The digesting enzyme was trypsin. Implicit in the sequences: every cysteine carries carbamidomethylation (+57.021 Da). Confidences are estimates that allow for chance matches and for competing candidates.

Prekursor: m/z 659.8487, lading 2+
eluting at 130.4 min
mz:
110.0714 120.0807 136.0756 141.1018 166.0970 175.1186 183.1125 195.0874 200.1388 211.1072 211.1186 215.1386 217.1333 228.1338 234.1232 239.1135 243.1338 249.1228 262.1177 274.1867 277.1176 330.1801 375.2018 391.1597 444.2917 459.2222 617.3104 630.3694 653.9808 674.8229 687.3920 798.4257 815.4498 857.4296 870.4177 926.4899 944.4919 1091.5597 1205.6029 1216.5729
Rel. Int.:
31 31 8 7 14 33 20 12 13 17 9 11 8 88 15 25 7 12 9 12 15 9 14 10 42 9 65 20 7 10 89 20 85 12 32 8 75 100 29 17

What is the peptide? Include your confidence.
INFEQGWGLVR
Confidence in the match: 99%
Could also be: -

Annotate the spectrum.
- 120.08: immonium F
- 175.12: y1
- 200.14: a2
- 211.11: b2-NH3
- 228.13: b2
- 234.12: int(NF-CO)
- 249.12: int(FE-CO)
- 262.12: int(NF)
- 274.19: y2
- 277.12: int(FE)
- 375.20: b3
- 391.16: int(NFE)
- 444.29: y4
- 630.37: y5
- 687.39: y6
- 798.43: y7-NH3
- 815.45: y7
- 926.49: y8-H2O
- 944.49: y8
- 1091.56: y9
- 1205.60: y10

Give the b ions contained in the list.
b2 and b3.